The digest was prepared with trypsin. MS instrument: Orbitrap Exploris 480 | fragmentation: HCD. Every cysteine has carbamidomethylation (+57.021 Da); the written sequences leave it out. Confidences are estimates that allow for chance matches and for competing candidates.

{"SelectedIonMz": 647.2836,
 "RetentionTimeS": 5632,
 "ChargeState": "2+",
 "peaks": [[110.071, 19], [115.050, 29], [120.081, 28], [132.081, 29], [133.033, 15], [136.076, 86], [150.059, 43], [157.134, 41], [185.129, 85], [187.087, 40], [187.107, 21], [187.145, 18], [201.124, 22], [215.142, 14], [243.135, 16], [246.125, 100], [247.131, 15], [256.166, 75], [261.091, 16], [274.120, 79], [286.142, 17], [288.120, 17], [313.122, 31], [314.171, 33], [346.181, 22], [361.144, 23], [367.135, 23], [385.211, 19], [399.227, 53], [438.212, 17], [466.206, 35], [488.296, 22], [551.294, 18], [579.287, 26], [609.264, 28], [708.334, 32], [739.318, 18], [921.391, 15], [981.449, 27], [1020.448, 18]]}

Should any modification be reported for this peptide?
None.

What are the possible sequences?
SWVNDHIEYM
Estimated confidence: almost certain
Also possible: -

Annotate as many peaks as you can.
ion	m/z
y1	150.059
y2	313.122
y8	1020.448
b2	274.120
b6	739.318
b8	981.449
a2	246.125
int NDH	367.135
int VNDH	466.206
imm H	110.071
imm Y	136.076

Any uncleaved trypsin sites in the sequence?
Missed cleavages: none.

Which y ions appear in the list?
y1, y2 and y8.